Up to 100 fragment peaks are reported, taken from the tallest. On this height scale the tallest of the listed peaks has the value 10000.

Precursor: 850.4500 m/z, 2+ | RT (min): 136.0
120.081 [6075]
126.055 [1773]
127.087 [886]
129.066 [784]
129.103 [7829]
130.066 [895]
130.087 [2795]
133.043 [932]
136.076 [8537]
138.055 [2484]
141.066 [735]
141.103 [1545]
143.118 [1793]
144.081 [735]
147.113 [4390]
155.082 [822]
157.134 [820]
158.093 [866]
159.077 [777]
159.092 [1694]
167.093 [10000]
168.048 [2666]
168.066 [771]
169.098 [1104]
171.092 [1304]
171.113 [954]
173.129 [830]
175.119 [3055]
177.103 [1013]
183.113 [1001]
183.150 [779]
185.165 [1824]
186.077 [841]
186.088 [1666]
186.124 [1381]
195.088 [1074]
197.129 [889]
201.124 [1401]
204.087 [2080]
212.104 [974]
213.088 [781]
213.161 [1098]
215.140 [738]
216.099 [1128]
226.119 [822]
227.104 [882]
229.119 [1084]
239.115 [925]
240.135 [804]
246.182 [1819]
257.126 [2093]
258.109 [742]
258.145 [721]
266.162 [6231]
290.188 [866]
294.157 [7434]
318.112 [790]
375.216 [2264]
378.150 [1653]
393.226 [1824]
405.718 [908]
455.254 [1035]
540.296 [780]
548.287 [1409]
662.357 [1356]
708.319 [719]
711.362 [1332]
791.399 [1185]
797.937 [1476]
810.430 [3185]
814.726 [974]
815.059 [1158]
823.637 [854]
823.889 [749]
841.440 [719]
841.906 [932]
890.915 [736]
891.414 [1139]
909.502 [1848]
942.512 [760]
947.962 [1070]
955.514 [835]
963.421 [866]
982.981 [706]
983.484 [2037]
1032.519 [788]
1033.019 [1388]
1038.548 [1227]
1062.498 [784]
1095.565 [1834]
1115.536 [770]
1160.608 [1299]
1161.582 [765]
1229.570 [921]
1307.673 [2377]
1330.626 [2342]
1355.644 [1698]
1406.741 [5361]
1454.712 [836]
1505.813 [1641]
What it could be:
#1 H[Carbamidomethyl]VVFGNVVEGMEVVK, moderate
#2 [Carbamidomethyl]-HVVFGNVVEGMEVVK, very weak
Measured neutral mass: 1698.885 Da
Explained peaks under the best match:
imm. F	120.081
y1-H2O	129.103
y1-NH3	130.087
y1	147.113
a1	167.093
VE-CO internal	201.124
VE internal	229.119
y2	246.182
a2	266.162
b2	294.157
EGM internal	318.112
b3-H2O	375.216
b3	393.226
b7++	405.718
b8++	455.254
b4	540.296
b10++	548.287
y6	662.357
b6	711.362
y7	791.399
b7	810.430
prec-H2O++	841.440
b8	909.502
b9	1038.548
b10	1095.565
y11	1160.608
y12	1307.673
b12	1355.644
y13	1406.741
b13	1454.712
y14	1505.813

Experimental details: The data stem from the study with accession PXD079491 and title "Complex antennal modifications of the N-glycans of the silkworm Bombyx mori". The biological material was derived from Bombyx mori. Experimental condition: extract: HILIC glycopeptide enrichment, trypsin in-solution digest. The peptides result from digestion with trypsin. For these measurements the instrument was Q Exactive HF and fragmentation was done by HCD.